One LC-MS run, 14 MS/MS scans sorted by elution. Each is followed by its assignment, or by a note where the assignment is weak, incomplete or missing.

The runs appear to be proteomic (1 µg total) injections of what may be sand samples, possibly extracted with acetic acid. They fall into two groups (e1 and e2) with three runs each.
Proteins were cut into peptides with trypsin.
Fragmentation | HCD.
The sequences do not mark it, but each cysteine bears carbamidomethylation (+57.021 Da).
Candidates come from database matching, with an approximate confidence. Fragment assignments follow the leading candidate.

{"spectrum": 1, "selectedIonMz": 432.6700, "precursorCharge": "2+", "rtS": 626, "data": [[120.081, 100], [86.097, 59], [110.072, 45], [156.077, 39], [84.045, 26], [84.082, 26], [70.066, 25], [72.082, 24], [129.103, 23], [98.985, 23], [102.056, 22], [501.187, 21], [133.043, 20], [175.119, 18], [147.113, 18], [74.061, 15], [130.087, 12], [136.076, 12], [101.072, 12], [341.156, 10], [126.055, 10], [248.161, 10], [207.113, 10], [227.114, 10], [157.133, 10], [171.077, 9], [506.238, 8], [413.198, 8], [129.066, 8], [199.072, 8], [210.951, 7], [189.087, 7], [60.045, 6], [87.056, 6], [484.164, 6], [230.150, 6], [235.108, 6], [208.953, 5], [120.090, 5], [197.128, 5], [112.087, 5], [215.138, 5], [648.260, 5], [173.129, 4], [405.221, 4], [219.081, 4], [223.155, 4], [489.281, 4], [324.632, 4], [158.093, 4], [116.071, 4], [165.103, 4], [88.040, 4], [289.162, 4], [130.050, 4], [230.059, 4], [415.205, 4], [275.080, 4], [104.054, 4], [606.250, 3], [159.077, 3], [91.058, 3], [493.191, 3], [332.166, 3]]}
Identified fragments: y1 (156.077); y2 (227.114); y3 (341.156); y4 (501.187); y5 (648.260); y5²⁺ (324.632); y4-NH3 (484.164); b2-H2O (199.072); a1 (102.056); a2 (189.087); imm(S) (60.045); imm(E-H2O) (84.045); imm(N) (87.056); imm(H) (110.072); imm(F) (120.081); imm(C(cam)) (133.043)
Peptide call: ESFCNAH, probability 0.98

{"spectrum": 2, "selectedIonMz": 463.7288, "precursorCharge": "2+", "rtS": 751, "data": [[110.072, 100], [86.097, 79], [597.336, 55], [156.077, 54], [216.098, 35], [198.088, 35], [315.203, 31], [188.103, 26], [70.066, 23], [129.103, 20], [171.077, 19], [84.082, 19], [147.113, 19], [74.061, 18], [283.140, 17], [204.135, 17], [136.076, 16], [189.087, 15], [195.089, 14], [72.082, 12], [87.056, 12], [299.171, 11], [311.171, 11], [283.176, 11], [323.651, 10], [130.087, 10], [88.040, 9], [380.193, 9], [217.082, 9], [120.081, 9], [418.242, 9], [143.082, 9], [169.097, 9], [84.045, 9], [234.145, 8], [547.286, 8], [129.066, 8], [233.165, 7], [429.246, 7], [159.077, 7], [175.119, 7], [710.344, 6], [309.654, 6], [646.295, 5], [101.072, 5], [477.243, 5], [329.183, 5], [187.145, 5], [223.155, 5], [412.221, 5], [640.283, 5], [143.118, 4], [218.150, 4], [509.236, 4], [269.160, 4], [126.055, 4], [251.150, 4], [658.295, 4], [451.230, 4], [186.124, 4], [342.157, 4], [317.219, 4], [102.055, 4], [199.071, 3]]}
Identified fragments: no ion series assigned
Peptide call: no confident match

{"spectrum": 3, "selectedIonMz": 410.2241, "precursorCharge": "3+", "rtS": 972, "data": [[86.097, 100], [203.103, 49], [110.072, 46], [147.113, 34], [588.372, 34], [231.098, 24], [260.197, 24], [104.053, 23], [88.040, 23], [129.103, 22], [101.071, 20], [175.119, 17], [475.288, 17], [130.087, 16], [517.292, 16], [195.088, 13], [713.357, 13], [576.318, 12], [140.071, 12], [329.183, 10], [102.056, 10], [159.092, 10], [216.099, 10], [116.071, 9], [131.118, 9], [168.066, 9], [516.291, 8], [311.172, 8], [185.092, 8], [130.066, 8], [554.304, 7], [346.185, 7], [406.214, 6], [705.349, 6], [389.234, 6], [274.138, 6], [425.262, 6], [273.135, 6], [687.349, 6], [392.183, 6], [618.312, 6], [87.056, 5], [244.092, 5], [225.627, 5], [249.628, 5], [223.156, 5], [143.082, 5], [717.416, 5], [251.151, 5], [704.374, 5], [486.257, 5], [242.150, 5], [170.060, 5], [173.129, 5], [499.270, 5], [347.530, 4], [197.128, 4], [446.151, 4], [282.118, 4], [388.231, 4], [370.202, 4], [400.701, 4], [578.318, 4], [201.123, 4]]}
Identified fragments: y1 (175.119); y3 (425.262); y4 (554.304); y5²⁺ (346.185); y8³⁺ (347.530); b6-H2O²⁺ (329.183); imm(L/I) (86.097); imm(E) (102.056); imm(H) (110.072)
Peptide call: STHIVHELHR, probability 0.45 or something else, probability 0.55

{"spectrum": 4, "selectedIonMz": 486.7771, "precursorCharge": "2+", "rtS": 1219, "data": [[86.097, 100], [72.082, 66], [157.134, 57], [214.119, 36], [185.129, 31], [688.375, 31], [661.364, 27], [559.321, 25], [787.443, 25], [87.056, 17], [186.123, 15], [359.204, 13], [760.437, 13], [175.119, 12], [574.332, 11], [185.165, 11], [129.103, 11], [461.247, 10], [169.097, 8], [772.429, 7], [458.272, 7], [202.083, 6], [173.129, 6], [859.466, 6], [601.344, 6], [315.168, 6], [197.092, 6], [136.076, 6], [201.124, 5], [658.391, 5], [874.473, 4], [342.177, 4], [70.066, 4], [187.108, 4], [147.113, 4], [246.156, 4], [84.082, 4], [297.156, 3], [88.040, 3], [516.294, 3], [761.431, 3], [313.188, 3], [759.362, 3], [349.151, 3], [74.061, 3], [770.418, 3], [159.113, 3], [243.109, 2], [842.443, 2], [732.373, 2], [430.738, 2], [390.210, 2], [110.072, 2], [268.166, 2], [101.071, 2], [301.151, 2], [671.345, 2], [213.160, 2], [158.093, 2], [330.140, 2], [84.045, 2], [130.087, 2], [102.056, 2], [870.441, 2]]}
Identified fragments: y1 (175.119); y3 (359.204); y4 (458.272); y5 (559.321); y6 (658.391); y7 (772.429); y8 (859.466); b2 (201.124); b3 (315.168); y1-NH3 (158.093); y3-NH3 (342.177); y8-NH3 (842.443); b3-H2O (297.156); a2 (173.129); NV-CO internal (186.123); SN internal (202.083); NV internal (214.119); SNV internal (301.151); imm(P) (70.066); imm(V) (72.082); imm(T) (74.061); imm(L/I) (86.097); imm(N) (87.056)
Peptide call: LSNVTVPSR, probability 0.99

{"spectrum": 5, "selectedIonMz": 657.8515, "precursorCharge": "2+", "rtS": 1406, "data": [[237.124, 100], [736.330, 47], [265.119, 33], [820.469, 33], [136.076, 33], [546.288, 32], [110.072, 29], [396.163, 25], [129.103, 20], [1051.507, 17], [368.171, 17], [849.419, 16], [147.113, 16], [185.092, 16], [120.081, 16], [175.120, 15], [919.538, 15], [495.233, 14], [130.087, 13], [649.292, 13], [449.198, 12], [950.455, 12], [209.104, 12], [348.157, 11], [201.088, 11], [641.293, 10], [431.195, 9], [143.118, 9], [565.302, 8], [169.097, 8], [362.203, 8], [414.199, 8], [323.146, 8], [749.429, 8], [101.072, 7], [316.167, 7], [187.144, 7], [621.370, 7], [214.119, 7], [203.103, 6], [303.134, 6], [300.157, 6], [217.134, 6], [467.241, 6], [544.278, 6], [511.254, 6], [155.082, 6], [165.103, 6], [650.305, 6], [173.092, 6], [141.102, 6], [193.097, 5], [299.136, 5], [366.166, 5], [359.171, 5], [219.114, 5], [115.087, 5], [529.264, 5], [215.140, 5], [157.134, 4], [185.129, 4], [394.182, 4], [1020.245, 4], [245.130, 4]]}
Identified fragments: y1 (175.120); y5 (621.370); y6 (749.429); y7 (820.469); y8 (919.538); b5 (396.163); b6 (495.233); a5 (368.171); imm(Q) (101.072); imm(H) (110.072); imm(Y) (136.076)
Peptide call: SGGGHVAQIYAVR, probability 0.90

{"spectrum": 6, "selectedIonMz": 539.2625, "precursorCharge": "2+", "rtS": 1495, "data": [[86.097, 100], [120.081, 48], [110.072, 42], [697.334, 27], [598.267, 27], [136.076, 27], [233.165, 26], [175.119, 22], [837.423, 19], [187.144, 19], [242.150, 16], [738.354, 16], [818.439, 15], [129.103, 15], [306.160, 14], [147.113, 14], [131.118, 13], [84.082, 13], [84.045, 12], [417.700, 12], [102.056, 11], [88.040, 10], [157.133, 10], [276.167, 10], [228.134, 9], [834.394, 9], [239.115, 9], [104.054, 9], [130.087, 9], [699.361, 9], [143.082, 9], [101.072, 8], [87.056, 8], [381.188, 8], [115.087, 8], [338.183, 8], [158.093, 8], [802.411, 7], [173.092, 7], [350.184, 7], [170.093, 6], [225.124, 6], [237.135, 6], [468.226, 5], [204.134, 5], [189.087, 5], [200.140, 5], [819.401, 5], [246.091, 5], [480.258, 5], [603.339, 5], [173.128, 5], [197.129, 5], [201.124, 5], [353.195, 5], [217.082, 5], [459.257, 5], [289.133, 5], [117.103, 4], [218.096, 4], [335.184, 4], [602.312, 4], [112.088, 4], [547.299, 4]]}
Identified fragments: y1 (175.119); y2 (306.160); y4 (598.267); y5 (697.334); y6 (834.394); y6²⁺ (417.700); y7²⁺ (468.226); b2 (143.082); b4 (381.188); b5 (480.258); y1-NH3 (158.093); y2-NH3 (289.133); a2 (115.087); a4 (353.195); THV internal (338.183); imm(E-H2O) (84.045); imm(E) (102.056); imm(M) (104.054); imm(H) (110.072); imm(R-NH3) (112.088); imm(Y) (136.076)
Peptide call: AATHVYEMR, probability 0.99

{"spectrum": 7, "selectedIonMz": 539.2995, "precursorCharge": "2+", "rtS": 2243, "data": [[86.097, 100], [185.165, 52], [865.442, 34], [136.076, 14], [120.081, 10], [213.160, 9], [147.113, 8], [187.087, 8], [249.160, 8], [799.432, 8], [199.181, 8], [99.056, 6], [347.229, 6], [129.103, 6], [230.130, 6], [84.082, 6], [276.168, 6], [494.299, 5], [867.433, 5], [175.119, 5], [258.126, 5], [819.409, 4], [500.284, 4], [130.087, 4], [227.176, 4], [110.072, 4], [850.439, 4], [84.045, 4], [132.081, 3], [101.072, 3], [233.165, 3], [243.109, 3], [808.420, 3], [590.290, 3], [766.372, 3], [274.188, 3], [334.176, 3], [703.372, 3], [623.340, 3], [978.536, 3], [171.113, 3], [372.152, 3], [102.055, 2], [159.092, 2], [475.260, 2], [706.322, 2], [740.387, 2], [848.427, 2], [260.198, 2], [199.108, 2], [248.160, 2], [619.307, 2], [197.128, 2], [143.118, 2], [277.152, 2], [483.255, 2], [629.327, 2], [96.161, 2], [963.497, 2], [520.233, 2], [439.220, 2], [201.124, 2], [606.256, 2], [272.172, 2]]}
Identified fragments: y1 (147.113); y2 (260.198); y3 (347.229); y4 (494.299); y5 (623.340); y7 (808.420); y8 (865.442); y9 (978.536); b2 (213.160); y1-H2O (129.103); y1-NH3 (130.087); a2 (185.165); IG-CO internal (143.118); IG internal (171.113); SL internal (201.124); GGQ internal (243.109); GGQE internal (372.152); imm(E-H2O) (84.045); imm(K-NH3) (84.082); imm(L/I) (86.097); imm(Q) (101.072); imm(E) (102.055); imm(F) (120.081)
Peptide call: VIGGQEFSLK, probability 0.99

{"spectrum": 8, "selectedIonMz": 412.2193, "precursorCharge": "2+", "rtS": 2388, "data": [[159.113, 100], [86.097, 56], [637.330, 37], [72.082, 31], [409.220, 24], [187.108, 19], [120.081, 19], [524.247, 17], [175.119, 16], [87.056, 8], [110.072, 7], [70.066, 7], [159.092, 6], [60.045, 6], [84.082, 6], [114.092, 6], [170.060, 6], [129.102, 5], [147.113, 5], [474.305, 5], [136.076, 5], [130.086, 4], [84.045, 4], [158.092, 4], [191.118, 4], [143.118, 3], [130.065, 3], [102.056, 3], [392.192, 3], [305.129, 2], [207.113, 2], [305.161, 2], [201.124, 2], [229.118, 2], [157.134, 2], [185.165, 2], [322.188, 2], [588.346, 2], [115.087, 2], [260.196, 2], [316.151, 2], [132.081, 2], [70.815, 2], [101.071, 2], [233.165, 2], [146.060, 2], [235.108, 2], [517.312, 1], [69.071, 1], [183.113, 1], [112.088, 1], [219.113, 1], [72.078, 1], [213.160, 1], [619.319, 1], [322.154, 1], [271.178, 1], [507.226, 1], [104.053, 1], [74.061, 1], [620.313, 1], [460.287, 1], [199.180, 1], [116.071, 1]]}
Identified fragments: y1 (175.119); y3 (409.220); y4 (524.247); y5 (637.330); b2 (187.108); y1-NH3 (158.092); y3-NH3 (392.192); y5-H2O (619.319); a2 (159.113); SI-H2O internal (183.113); SI internal (201.124); YA-CO internal (207.113); ID internal (229.118); YA internal (235.108); SID internal (316.151); imm(S) (60.045); imm(V) (72.082); imm(L/I) (86.097); imm(R-NH3) (112.088); imm(Y) (136.076)
Peptide call: VSIDYAR, probability 0.45 or SVLDSFR, probability 0.15 or something else, probability 0.40
More than one sequence is compatible with the scan.

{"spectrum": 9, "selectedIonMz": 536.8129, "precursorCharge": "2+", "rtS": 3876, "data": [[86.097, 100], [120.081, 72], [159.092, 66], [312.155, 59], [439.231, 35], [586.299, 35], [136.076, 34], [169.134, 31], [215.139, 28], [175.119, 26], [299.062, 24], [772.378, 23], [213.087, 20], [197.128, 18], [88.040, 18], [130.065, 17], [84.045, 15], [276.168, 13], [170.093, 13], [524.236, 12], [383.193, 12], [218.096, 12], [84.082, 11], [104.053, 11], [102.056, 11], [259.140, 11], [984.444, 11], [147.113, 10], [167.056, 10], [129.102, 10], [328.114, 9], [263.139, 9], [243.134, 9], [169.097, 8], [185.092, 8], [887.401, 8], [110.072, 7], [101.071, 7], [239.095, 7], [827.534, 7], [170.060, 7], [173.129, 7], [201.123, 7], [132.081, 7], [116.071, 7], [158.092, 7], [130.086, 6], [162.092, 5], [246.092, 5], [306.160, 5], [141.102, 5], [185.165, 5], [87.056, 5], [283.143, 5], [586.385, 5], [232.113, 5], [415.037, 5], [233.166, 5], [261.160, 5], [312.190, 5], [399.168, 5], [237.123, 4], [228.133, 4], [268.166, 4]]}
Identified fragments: y1 (147.113); y5 (586.385); y7 (827.534); b2 (246.092); b5 (586.299); y1-H2O (129.102); y1-NH3 (130.086); a1 (87.056); a2 (218.096); imm(Q-NH3) (84.045); imm(K-NH3) (84.082); imm(L/I) (86.097); imm(Q) (101.071); imm(M) (104.053)
Peptide call: NMLQVNILK, probability 0.35 or something else, probability 0.65

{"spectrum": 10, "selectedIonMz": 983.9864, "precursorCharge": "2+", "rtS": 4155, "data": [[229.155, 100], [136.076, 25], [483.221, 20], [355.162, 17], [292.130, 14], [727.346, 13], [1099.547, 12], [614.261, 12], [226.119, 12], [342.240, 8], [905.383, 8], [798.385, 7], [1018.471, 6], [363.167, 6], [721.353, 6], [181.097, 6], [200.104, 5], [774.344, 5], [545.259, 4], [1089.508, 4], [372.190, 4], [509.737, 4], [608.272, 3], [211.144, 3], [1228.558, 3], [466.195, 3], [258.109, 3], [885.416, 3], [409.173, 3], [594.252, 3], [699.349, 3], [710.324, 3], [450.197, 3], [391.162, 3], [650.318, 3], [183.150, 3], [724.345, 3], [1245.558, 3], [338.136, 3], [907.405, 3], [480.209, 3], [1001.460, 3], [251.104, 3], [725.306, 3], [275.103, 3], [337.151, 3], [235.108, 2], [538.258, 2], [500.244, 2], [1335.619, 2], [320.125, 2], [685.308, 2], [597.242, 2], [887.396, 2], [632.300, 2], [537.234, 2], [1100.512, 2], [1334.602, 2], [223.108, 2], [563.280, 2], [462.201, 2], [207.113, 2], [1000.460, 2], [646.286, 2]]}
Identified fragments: y2 (229.155); y3 (342.240); b2 (292.130); b5 (646.286); b6 (774.344); b7 (905.383); b8 (1018.471); b9 (1089.508); y2-H2O (211.144); b2-NH3 (275.103); b8-H2O (1000.460); b11-H2O (1245.558); AQ internal (200.104); YA-CO internal (207.113); SY-CO internal (223.108); QP internal (226.119); YA internal (235.108); SY internal (251.104); QE internal (258.109); SSY-H2O internal (320.125); PQE-H2O internal (337.151); SSY internal (338.136); PQE internal (355.162); YAQ internal (363.167); ASSY internal (409.173); SYAQ internal (450.197); QPQE internal (483.221); PQEQM internal (614.261); PQEQMI internal (727.346); imm(Y) (136.076)
Peptide call: YQPQEQMIASSYAQLPL, probability 0.99

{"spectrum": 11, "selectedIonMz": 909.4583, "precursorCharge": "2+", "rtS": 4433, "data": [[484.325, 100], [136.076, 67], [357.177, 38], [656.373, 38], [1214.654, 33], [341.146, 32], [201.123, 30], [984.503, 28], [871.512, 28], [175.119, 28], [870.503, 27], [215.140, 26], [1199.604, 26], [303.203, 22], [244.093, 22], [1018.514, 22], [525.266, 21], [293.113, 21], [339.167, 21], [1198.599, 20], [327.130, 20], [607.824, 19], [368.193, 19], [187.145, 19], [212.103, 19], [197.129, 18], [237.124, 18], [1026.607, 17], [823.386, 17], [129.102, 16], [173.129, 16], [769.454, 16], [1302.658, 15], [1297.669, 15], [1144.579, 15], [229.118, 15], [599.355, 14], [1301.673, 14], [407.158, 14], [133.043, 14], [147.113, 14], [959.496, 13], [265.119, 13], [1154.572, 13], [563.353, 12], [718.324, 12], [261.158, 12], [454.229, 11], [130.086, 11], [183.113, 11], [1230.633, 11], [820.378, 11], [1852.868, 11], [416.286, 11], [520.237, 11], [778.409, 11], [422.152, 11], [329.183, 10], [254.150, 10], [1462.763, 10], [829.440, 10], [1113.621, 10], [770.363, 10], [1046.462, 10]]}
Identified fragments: y1 (147.113); y3 (303.203); y4 (416.286); y5 (563.353); y8 (984.503); y10 (1198.599); y11 (1297.669); b2 (229.118); b3 (357.177); b4 (520.237); y1-H2O (129.102); y1-NH3 (130.086); b3-H2O (339.167); a2 (201.123); a3 (329.183); DQY internal (407.158); YEE internal (422.152); imm(Y) (136.076); y10 13C (1199.604)
Peptide call: IDQYVDVYEEFIGVK with an M+1 precursor, probability 0.99

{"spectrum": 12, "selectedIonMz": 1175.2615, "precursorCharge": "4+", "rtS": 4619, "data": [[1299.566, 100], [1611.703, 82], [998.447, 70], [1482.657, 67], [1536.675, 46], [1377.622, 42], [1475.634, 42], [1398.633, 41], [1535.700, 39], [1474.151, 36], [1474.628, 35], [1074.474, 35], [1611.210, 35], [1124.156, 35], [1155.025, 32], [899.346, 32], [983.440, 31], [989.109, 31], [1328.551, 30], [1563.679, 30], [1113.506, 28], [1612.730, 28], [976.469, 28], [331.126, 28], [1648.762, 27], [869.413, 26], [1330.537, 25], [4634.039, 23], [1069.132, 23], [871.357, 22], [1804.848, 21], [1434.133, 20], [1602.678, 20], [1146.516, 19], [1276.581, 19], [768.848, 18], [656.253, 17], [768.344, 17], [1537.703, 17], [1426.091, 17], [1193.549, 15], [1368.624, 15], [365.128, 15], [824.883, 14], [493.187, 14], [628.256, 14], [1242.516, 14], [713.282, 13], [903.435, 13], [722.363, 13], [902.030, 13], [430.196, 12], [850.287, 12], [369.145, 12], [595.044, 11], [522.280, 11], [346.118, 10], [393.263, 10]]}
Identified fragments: y6 (722.363); y7 (869.413); y9 (1113.506); y10 (1242.516); y11 (1299.566); y12 (1398.633); y13 (1535.700); y13²⁺ (768.344); y14 (1648.762); y14²⁺ (824.883); y16 (1804.848); y17²⁺ (976.469); y20²⁺ (1155.025); y25²⁺ (1434.133); y26²⁺ (1482.657); y28²⁺ (1611.210); y28³⁺ (1074.474); b3 (365.128); b4 (493.187); b5 (656.253); b6 (713.282); b7 (899.346); b11 (1328.551); b12 (1475.634); y20-NH3²⁺ (1146.516); y24-NH3²⁺ (1368.624); y26-NH3²⁺ (1474.151); y28-NH3²⁺ (1602.678); a5 (628.256); a7 (871.357); SQD internal (331.126); GCQ internal (346.118); VSQD internal (430.196); y13²⁺ 13C (768.848); y28²⁺ 13C (1611.703)
Peptide call: FGCQYGWVSQDFPCPNSDNQNNEFGVLHVGEDEFGNTFQR with an M+2 precursor, probability 0.95

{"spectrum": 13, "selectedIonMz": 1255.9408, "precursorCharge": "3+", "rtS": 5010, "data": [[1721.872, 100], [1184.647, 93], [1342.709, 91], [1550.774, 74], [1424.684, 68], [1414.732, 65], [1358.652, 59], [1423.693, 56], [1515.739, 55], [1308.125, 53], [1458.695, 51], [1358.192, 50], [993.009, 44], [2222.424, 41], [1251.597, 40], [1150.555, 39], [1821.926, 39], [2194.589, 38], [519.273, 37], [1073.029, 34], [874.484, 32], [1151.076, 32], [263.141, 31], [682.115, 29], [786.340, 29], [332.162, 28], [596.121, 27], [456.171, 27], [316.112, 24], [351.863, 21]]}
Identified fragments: y4 (519.273); y7 (874.484); y10 (1184.647); y12 (1342.709); y16 (1721.872); y24²⁺ (1308.125); y27²⁺ (1458.695); y29²⁺ (1550.774); b2 (263.141); b11 (1150.555); b3-H2O (332.162); ADE internal (316.112)
Peptide call: YVSADEALAMVNSDSDIYVGNHASAPNVLLEALCR with an M+1 precursor, probability 0.90

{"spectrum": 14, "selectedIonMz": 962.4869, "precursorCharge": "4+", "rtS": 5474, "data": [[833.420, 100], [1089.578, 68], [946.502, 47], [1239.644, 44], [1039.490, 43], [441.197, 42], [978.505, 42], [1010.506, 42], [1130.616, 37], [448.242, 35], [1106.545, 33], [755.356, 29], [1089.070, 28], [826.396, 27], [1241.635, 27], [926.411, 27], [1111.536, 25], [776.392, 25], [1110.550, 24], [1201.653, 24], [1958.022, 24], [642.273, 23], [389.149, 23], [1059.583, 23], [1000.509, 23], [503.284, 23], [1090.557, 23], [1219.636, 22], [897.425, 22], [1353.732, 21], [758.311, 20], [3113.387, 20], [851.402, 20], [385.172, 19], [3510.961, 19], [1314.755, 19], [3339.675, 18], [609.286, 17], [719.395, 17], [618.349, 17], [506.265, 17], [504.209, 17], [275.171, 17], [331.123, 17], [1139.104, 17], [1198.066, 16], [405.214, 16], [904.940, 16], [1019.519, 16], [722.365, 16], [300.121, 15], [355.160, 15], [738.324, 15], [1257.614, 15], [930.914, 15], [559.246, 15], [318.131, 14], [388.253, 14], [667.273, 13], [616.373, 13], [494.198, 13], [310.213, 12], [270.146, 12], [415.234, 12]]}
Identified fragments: y2 (275.171); y3 (388.253); y4 (503.284); y5 (616.373); y6 (776.392); y7 (833.420); y8 (946.502); y9 (1059.583); y10 (1130.616); y11 (1201.653); y12 (1314.755); y18²⁺ (978.505); b3 (318.131); b7 (758.311); b9 (926.411); b10 (1039.490); b11 (1110.550); y21-NH3²⁺ (1090.557); b3-H2O (300.121); PAT internal (270.146); PATD internal (385.172); CLD internal (389.149); PIDD internal (441.197); PIDDPA internal (609.286); PATDQE internal (642.273)
Peptide call: TSEPIDDPAIAYSSSGGGALPATDQELAALLGCLDIQK with an M+2 precursor, probability 0.90